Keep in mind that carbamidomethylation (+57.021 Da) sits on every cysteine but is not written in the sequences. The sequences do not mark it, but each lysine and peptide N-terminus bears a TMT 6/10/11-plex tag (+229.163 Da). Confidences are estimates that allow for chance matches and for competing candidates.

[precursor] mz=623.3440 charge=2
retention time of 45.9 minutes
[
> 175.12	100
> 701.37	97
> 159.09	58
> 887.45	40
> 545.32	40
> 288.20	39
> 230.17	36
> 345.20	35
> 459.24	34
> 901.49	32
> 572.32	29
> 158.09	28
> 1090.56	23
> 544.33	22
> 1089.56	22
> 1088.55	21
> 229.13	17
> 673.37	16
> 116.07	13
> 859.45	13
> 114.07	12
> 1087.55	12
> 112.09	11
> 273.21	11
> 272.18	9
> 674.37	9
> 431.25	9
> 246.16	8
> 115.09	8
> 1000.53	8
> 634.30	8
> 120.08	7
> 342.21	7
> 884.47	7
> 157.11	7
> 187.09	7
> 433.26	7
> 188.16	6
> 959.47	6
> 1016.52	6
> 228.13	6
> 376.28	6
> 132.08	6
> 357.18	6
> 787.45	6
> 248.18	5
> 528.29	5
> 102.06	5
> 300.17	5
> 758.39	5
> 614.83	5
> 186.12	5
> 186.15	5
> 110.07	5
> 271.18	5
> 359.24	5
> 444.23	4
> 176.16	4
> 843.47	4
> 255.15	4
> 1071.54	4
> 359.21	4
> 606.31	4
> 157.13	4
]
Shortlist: {"DNLEWLAR": "almost certain, 99%"}
Intensity explained: 72%; Bond coverage: 7 of 7; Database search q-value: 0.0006; Protein's organism: Mus musculus
Matched peaks:
102.06 → imm(E)
112.09 → imm(R-NH3)
157.11 → y1-H2O
158.09 → y1-NH3
159.09 → imm(W)
175.12 → y1
228.13 → int NL
229.13 → y2-NH3
230.17 → cleaved tag
246.16 → y2
272.18 → int WL-CO
300.17 → int WL
342.21 → y3-NH3
345.20 → b1
357.18 → int NLE
359.24 → y3
431.25 → a2
459.24 → b2
528.29 → y4-NH3
544.33 → a3
545.32 → y4
572.32 → b3
614.83 → prec-NH3(2+)
673.37 → a4
674.37 → y5
701.37 → b4
787.45 → y6
859.45 → a5
884.47 → y7-NH3
887.45 → b5
901.49 → y7
1000.53 → b6

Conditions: Taxonomy: Mus musculus. Conditions of this sample: strain: C57BL/6 background; material: tibialis anterior muscle; health: mixed: healthy and Duchenne muscular dystrophy models; time: 80 weeks of age; multiplexed genotypes: wild type, mdx, mdx52 (3 mice each); fraction: IEF fraction 32. Protein digestion was performed with trypsin. Tandem mass spectra were obtained on Q Exactive by means of HCD fragmentation.